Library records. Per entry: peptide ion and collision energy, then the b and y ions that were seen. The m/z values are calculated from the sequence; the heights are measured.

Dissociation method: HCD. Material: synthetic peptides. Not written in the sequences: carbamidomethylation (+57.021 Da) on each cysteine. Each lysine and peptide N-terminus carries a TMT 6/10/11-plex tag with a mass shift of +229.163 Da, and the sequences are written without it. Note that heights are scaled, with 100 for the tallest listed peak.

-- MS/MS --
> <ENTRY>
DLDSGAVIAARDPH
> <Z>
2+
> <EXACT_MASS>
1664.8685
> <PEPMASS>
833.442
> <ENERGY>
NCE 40
1. 156.08 ... 100.00 y_1
2. 253.13 ... 72.02 y_2
3. 345.20 ... 87.01 b_1
4. 368.16 ... 9.00 y_3
5. 458.28 ... 18.01 b_2
6. 573.31 ... 81.98 b_3
7. 649.87 ... 22.00 b_11²⁺
8. 660.34 ... 13.00 b_4
9. 707.38 ... 39.99 b_12²⁺
10. 717.36 ... 40.99 b_5
11. 788.40 ... 81.01 b_6
12. 887.47 ... 64.99 b_7
13. 1000.55 ... 18.99 b_8
14. 1006.54 ... 9.00 y_10
15. 1071.59 ... 16.00 b_9
16. 1093.57 ... 26.00 y_11
17. 1208.60 ... 12.00 y_12
18. 1321.69 ... 12.00 y_13

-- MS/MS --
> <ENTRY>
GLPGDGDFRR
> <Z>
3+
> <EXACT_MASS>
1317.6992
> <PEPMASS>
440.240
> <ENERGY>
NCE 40
1. 166.11 ... 3.00 y_2²⁺
2. 175.12 ... 54.00 y_1
3. 239.65 ... 100.00 y_3²⁺
4. 287.19 ... 60.01 b_1
5. 297.16 ... 6.00 y_4²⁺
6. 325.67 ... 29.00 y_5²⁺
7. 331.22 ... 1.00 y_2
8. 383.19 ... 2.00 y_6²⁺
9. 400.28 ... 74.02 b_2
10. 411.70 ... 2.00 y_7²⁺
11. 460.22 ... 15.00 y_8²⁺
12. 478.29 ... 5.00 y_3
13. 497.33 ... 1.00 b_3
14. 554.35 ... 9.00 b_4
15. 650.34 ... 2.00 y_5
16. 669.38 ... 11.00 b_5
17. 822.39 ... 1.00 y_7
18. 841.43 ... 6.00 b_7
19. 919.44 ... 1.00 y_8

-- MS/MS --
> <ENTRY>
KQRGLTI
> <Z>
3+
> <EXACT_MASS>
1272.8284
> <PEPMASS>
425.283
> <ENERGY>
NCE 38
1. 132.10 ... 27.93 y_1
2. 233.15 ... 26.46 y_2
3. 294.22 ... 10.30 b_1²⁺
4. 358.25 ... 19.12 b_2²⁺
5. 436.30 ... 4.41 b_3²⁺
6. 464.81 ... 8.83 b_4²⁺
7. 521.35 ... 8.83 b_5²⁺
8. 559.36 ... 100.00 y_5
9. 571.87 ... 2.94 b_6²⁺
10. 687.41 ... 5.88 y_6

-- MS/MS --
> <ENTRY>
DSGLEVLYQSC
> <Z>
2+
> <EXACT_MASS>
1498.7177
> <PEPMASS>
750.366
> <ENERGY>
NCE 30
1. 179.05 ... 60.99 y_1
2. 266.08 ... 77.98 y_2
3. 345.20 ... 16.00 b_1
4. 394.14 ... 13.00 y_3
5. 432.23 ... 4.00 b_2
6. 489.25 ... 4.00 b_3
7. 557.20 ... 7.00 y_4
8. 602.33 ... 10.00 b_4
9. 731.38 ... 68.02 b_5
10. 830.45 ... 89.99 b_6
11. 943.53 ... 100.00 b_7
12. 1106.59 ... 37.99 b_8
13. 1234.65 ... 25.00 b_9
14. 1321.68 ... 4.00 b_10